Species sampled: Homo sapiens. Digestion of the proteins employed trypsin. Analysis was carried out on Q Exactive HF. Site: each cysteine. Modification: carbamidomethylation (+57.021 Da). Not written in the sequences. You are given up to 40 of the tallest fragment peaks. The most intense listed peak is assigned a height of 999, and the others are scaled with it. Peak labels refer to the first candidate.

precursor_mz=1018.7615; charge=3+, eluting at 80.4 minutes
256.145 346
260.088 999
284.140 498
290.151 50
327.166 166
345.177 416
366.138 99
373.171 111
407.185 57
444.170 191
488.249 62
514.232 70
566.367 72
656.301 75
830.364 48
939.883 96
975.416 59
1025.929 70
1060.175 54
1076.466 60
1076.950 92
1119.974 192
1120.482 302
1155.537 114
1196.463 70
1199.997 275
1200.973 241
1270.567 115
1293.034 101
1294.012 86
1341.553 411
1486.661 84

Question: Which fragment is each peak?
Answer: {"int. PW-CO": 256.145, "b3": 260.088, "int. PW": 284.140, "a4": 345.177, "b4": 373.171, "int. PWC": 444.170, "y4": 488.249, "b6": 656.301, "y15(2+)": 939.883, "y16(2+)": 975.416, "y17(2+)": 1025.929, "y18(2+)": 1076.466, "y19(2+)": 1119.974, "y19(2+) M+1": 1120.482, "y9": 1155.537, "y20(2+)": 1199.997, "y10": 1270.567, "y21(2+)": 1293.034, "y22(2+)": 1341.553, "y12": 1486.661}

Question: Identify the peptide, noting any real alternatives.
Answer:
1. SDGLPWCSTTANYDTDDRFGFCPSER, 0.99

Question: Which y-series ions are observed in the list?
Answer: y4, y9, y10, y12, y15, y16, y17, y18, y19, y20, y21 and y22.